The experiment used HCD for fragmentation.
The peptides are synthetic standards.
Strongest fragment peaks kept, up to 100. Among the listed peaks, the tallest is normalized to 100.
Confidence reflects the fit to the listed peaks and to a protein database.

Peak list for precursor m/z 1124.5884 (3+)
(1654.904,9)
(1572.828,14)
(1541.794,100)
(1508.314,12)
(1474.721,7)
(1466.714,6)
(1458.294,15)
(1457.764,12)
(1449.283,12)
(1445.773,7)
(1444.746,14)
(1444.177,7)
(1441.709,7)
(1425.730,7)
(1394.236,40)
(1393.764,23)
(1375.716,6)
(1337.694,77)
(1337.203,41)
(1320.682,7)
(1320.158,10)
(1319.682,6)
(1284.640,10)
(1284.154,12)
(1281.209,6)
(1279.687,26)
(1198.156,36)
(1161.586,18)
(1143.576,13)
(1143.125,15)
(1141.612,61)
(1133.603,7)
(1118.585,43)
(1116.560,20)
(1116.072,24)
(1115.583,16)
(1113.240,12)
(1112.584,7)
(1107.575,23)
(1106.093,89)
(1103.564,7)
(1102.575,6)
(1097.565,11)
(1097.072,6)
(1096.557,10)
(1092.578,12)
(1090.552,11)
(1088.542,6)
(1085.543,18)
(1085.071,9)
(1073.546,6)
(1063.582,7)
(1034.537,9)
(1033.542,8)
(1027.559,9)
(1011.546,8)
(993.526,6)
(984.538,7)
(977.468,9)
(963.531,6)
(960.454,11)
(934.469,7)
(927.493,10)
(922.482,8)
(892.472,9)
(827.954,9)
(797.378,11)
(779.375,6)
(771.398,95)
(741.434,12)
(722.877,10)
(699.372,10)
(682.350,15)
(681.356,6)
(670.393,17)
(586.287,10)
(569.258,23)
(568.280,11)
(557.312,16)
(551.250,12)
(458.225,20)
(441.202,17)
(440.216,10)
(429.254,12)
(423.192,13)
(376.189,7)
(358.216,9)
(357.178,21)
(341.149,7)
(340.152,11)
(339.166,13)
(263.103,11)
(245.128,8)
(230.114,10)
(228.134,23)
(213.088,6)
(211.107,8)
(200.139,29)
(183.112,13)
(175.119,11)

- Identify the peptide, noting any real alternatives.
  QVETQLDYLAPFLAQLPPGEKLTC(cam)WQAVR
Posterior probability: 99%
Alternatives: none

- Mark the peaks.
  175.119 y1 +R | 1033.542 y8 | 1444.746 y12 | 722.877 y12^2+ | 1541.794 y13 +P | 771.398 y13^2+ | 1654.904 y14 +L | 827.954 y14^2+ | 927.493 y16^2+ +AQ | 1106.093 y19^2+ +PFL | 1141.612 y20^2+ +A | 1198.156 y21^2+ +L | 1279.687 y22^2+ +Y | 1337.203 y23^2+ +D | 1393.764 y24^2+ +L | 1457.764 y25^2+ +Q | 1508.314 y26^2+ +T | 1572.828 y27^2+ +E | 228.134 b2 +QV | 357.178 b3 +E | 458.225 b4 +T | 586.287 b5 +Q | 699.372 b6 +L | 977.468 b8 +DY | 1090.552 b9 +L | 1161.586 b10 +A | 1097.072 y19-H2O^2+ | 1097.565 y19-NH3^2+ | 1449.283 y25-NH3^2+ | 211.107 b2-NH3 | 339.166 b3-H2O | 340.152 b3-NH3 | 440.216 b4-H2O | 441.202 b4-NH3 | 568.280 b5-H2O | 569.258 b5-NH3 | 681.356 b6-H2O | 682.350 b6-NH3 | 797.378 b7-NH3 | 960.454 b8-NH3 | 1143.576 b10-H2O | 1441.709 b25-NH3^2+ | 200.139 a2 | 1118.585 p-H2O^3+ | 230.114 int TQ | 245.128 int PF | 358.216 int PFL | 429.254 int LAPF | 557.312 int PFLAQ | 670.393 int PFLAQL | 1034.537 y8 isotope | 1337.694 y23^2+ isotope

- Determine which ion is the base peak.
  m/z 1541.794 is assigned as y13, that is, the last 13 residues (PPGEKLTCWQAVR), charge 1+.

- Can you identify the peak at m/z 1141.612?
  The ion y20^2+ gives the peak at m/z 1141.612; it corresponds to the last 20 residues (APFLAQLPPGEKLTCWQAVR), charge 2+.

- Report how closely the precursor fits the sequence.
  The m/z calculates to 1124.5867, so the error is +1.5 ppm.